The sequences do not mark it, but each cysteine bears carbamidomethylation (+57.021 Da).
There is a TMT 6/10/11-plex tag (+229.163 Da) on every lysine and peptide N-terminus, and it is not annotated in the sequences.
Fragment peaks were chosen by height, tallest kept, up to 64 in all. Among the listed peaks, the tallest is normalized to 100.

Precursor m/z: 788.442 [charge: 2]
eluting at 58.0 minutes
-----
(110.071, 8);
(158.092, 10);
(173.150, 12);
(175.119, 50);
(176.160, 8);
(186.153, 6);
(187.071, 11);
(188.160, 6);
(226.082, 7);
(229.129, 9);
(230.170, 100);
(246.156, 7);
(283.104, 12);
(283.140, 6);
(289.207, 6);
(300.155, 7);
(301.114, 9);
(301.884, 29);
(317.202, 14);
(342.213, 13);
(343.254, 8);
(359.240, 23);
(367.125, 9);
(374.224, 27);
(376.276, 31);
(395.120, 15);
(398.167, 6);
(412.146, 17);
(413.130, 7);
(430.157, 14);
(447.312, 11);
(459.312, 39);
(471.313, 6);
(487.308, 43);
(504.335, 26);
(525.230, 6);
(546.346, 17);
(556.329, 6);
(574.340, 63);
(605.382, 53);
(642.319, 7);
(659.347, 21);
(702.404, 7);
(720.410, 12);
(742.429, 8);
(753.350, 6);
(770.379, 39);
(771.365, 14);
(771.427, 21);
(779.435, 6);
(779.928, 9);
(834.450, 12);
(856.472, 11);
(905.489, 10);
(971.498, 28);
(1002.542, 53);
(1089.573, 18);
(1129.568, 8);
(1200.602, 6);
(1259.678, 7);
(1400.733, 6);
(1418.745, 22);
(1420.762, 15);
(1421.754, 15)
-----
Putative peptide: SGLSPANDTGAK
Chance of being right: 99%
Modifications: only the fixed ones
Molecular formula: C61[13C]8H116N16[15N]2O23
Share of listed intensity explained: 58%
Measured neutral mass: 1574.869 Da
Stretches of unproven order: none
Identified fragments:
230.170,tag ion
574.340,b4+
1002.542,y8+
605.382,y4+
487.308,b3+
459.312,a3+
376.276,y1+
971.498,b8+
374.224,b2+
504.335,y3+
1089.573,y9+
546.346,a4+
317.202,b1+
834.450,y6+
720.410,y5+
447.312,y2+
856.472,b7+
905.489,y7+
301.114,internal AND
779.928,p-NH3++
742.429,b6+
1129.568,b10+
1259.678,y11+
702.404,y5-H2O+
398.167,internal PAND
289.207,a1+
1200.602,b11+
283.140,internal PAN
779.435,p-H2O++
556.329,b4-H2O+

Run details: The sample is from Mus musculus. Hearts lysed with or without subcellular fractionation, reduced (TCEP), alkylated (CAM), methanol/chloroform precipitated, trypsin digested, TMT 10-plex labelled (adult) or label-free (e9.5), StageTip or high-pH reversed-phase fractionated into 10 fractions, LC-MS/MS on Q Exactive HF. Experimental condition: material: heart; mixed conditions: sexes and strains or genotypes in one TMT set; fraction: 3. Proteins were proteolysed with trypsin. Instrument: Q Exactive HF; fragmentation: HCD.